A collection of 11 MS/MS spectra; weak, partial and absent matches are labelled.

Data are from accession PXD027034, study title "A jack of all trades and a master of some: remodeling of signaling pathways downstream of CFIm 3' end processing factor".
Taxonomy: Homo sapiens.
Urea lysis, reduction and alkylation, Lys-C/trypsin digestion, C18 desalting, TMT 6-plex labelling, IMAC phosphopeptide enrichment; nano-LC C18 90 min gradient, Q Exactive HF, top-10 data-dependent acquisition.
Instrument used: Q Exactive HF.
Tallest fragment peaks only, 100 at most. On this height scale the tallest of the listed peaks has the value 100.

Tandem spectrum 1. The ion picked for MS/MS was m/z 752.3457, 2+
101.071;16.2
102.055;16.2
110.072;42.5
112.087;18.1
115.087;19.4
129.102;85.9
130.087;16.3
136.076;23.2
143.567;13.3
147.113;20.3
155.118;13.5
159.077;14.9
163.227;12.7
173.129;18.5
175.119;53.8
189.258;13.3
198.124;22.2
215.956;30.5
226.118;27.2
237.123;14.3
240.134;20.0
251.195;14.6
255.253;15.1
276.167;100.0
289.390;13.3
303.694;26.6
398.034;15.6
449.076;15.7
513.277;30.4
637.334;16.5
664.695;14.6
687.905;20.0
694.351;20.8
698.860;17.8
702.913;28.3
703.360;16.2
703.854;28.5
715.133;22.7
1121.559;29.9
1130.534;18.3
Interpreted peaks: -
Proposed sequence: none found

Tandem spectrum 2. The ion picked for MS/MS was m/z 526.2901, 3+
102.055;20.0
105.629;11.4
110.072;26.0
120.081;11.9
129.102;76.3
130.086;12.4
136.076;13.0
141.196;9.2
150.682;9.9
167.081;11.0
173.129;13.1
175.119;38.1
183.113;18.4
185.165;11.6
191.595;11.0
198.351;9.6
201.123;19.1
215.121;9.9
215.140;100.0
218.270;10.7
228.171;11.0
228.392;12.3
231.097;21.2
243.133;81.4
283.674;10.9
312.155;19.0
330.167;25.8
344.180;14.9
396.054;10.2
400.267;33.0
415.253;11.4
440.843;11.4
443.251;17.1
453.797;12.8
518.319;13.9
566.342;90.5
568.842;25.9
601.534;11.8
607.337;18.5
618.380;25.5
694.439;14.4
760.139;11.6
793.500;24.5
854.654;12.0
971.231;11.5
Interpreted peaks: -
Proposed sequence: no confident match

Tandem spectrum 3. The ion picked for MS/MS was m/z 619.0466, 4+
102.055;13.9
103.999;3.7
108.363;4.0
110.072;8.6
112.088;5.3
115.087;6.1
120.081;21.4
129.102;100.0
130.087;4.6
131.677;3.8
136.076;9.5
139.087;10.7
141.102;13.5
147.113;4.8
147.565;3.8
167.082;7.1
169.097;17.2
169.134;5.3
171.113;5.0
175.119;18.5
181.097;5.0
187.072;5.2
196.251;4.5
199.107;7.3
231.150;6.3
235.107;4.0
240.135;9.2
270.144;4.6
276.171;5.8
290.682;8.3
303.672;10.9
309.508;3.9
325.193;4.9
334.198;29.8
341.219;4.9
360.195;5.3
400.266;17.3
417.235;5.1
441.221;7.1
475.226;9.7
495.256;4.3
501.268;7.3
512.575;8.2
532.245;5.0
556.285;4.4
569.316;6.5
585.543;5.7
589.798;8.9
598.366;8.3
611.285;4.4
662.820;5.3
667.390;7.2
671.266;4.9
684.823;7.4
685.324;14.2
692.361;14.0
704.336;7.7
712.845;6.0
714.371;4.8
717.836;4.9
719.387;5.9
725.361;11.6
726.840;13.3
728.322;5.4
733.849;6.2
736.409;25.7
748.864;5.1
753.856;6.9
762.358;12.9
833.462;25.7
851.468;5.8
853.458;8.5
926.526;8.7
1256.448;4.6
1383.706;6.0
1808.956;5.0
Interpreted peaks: -
Proposed sequence: unassigned

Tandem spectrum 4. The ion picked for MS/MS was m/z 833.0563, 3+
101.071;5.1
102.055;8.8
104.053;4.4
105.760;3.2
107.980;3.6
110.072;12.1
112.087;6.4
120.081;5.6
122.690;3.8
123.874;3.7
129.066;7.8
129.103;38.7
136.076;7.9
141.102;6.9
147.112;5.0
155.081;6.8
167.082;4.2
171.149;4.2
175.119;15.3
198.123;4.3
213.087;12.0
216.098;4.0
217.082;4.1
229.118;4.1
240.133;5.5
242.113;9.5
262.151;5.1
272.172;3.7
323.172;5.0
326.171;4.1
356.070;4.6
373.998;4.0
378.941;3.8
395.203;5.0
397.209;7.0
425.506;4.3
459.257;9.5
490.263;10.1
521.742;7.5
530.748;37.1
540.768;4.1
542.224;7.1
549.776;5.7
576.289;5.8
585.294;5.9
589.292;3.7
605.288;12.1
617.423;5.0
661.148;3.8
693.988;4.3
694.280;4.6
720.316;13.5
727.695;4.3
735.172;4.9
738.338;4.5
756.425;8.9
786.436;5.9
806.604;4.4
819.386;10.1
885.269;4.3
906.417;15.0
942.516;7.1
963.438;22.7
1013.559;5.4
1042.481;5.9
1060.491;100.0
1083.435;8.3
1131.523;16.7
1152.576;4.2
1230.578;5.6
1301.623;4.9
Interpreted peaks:
175.119 y1 +R
262.151 y2 +S
490.263 y4 +EV
605.288 y5 +D
720.316 y6 +D
819.386 y7 +V
906.417 y8 +S
963.438 y9 +G
1060.491 y10 +P
530.748 y10²⁺
1131.523 y11 +A
1301.623 y13 +AV
1083.435 b10
542.224 b10²⁺
1042.481 y10-H2O
521.742 y10-H2O²⁺
198.123 b2-H3PO4
549.776 b11-H3PO4²⁺
585.294 b12-H3PO4²⁺
155.081 int PG
213.087 int PD
229.118 int DL
242.113 int PGS
326.171 int PDL
397.209 int PDLA
102.055 imm. E
112.087 imm. R-NH3
Proposed sequence: S[+79.9663]KSISSSNPDLAVAPGSVDDEVSR
Reliability: possible
Next best: SKSISSS[+79.9663]NPDLAVAPGSVDDEVSR (unlikely); SKSIS[+79.9663]SSNPDLAVAPGSVDDEVSR (unlikely); SKSISS[+79.9663]SNPDLAVAPGSVDDEVSR (unlikely)

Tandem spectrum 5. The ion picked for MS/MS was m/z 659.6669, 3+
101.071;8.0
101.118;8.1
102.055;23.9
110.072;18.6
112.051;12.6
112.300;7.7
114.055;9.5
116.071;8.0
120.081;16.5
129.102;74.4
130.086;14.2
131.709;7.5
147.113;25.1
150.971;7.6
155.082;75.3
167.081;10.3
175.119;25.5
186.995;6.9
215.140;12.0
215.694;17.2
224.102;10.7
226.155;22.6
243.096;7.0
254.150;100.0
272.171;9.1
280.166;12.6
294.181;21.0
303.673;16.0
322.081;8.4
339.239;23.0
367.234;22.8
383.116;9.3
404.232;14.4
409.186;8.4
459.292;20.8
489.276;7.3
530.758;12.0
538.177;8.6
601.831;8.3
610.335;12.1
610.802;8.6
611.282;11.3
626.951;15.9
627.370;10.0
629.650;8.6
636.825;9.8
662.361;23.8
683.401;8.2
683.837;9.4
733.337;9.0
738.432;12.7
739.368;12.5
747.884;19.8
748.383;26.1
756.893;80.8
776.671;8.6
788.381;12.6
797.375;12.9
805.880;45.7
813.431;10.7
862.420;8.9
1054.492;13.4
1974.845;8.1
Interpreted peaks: -
Proposed sequence: not identified

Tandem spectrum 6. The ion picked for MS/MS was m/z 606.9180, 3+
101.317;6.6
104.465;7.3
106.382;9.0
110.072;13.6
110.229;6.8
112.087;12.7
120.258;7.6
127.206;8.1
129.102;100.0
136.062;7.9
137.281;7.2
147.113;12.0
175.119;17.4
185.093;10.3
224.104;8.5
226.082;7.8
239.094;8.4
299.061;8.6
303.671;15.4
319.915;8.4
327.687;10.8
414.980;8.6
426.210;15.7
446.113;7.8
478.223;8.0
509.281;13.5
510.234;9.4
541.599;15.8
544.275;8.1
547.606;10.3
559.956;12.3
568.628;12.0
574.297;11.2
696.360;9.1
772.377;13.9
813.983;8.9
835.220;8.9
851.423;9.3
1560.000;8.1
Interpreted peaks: -
Proposed sequence: unidentified

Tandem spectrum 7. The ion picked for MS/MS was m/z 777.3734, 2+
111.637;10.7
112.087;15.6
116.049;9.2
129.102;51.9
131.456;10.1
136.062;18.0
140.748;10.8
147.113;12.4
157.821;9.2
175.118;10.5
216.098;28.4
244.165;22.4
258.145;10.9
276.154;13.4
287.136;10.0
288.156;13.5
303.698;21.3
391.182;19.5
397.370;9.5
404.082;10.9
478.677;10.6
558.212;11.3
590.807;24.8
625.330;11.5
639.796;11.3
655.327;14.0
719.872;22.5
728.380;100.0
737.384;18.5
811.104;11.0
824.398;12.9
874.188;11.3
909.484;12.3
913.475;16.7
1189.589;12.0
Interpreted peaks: -
Proposed sequence: none found

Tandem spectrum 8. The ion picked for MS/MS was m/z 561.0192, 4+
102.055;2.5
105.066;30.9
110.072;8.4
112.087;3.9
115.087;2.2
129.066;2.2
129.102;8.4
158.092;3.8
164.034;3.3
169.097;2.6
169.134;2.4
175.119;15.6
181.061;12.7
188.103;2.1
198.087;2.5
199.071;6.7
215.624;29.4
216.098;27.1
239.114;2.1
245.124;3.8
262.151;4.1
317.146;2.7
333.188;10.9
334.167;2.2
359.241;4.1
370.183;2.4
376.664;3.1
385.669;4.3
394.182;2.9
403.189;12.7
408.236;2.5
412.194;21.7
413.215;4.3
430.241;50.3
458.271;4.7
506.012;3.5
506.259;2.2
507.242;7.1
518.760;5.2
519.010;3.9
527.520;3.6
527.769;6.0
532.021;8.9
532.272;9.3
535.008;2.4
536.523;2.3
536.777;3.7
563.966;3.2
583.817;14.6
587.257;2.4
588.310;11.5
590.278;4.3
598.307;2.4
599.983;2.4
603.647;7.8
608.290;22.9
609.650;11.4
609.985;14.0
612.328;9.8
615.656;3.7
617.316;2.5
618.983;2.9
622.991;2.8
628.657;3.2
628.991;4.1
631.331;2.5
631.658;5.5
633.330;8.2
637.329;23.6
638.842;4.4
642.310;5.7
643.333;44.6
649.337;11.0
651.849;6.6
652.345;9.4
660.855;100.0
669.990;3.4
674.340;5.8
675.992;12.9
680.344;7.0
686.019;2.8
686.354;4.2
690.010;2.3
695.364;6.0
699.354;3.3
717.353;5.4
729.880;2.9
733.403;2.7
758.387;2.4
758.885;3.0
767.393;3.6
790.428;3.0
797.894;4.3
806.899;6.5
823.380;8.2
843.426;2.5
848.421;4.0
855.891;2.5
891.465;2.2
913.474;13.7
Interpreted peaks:
175.119 y1 +R
262.151 y2 +S
333.188 y3 +A
430.241 y4 +P
215.624 y4²⁺
588.310 y6 +GT
717.353 y7 +E
913.474 y9 +PV
583.817 y11²⁺ +PR
612.328 y12²⁺ +G
660.855 y13²⁺ +P
642.310 y18³⁺
675.992 y19³⁺ +T
507.242 y19⁴⁺
216.098 b2 +SQ
317.146 b3 +T
334.167 b6²⁺ +HRG
855.891 b16²⁺
158.092 y1-NH3
245.124 y2-NH3
413.215 y4-NH3
651.849 y13-H2O²⁺
652.345 y13-NH3²⁺
695.364 y14-H3PO4²⁺
767.393 y16-H3PO4²⁺
198.087 b2-H2O
199.071 b2-NH3
823.380 b8-H3PO4
412.194 b8-H3PO4²⁺
806.899 b16-H3PO4²⁺
188.103 a2
536.523 parent-H3PO4⁴⁺
169.097 int PA
239.114 int TH
408.236 int PGPR
102.055 imm. E
110.072 imm. H
112.087 imm. R-NH3
536.777 parent-H3PO4⁴⁺+i
Proposed sequence: SQTHRGSS[+79.9663]PGPRPVEGTPASR
Reliability: probable
Next best: SQTHRGS[+79.9663]SPGPRPVEGTPASR (unlikely)

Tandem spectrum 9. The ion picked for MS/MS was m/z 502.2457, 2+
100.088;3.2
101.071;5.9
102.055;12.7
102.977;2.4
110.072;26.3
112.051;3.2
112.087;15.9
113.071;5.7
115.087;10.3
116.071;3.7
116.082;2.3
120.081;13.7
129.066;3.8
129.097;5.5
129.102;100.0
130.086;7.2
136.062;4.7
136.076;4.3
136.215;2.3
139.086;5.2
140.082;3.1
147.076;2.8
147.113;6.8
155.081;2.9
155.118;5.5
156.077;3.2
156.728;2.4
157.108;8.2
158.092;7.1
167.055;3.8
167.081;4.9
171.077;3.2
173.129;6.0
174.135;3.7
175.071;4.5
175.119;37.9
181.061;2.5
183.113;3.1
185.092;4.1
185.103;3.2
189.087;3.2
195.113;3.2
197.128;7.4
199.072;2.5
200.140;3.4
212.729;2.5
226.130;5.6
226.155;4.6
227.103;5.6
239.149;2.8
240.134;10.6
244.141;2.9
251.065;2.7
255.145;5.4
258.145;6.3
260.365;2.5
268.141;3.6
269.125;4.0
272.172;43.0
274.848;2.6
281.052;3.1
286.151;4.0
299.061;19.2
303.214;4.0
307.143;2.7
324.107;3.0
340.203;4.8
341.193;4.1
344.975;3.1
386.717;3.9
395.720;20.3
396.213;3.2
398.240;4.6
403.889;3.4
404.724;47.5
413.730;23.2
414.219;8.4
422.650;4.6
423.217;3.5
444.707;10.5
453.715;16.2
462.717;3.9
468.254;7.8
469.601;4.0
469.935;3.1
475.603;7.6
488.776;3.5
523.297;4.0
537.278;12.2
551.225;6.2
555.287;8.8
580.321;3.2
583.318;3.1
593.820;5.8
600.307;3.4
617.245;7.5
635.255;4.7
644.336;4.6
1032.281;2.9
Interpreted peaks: -
Proposed sequence: no peptide assigned

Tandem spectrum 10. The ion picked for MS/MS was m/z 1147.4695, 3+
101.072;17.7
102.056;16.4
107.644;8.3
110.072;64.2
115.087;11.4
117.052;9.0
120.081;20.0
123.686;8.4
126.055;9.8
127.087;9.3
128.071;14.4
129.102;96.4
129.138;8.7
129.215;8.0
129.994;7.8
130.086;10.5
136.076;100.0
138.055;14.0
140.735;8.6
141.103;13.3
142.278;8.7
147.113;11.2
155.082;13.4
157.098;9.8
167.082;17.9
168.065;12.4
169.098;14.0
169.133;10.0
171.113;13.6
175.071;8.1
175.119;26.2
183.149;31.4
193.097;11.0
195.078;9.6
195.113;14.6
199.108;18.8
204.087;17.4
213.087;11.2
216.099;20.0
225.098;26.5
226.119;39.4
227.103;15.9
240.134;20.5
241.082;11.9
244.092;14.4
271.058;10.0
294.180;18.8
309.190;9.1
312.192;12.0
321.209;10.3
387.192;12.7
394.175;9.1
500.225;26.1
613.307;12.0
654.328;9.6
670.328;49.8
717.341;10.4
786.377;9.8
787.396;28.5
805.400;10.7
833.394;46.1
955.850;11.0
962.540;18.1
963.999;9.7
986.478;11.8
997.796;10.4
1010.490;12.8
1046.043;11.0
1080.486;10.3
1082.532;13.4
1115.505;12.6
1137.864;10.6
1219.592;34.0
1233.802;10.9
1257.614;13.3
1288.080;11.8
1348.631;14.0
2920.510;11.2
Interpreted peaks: -
Proposed sequence: no peptide assigned

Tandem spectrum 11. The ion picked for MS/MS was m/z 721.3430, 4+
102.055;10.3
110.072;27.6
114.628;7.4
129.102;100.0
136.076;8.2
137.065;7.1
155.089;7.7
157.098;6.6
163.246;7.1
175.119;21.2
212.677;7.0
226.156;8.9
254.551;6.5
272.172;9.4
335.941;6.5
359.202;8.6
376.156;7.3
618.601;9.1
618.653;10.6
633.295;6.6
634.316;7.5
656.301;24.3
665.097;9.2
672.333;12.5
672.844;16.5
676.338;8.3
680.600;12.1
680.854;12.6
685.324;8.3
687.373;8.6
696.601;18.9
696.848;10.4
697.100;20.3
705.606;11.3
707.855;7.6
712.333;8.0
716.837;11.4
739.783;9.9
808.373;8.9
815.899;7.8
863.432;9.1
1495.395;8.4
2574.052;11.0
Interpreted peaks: -
Proposed sequence: no confident match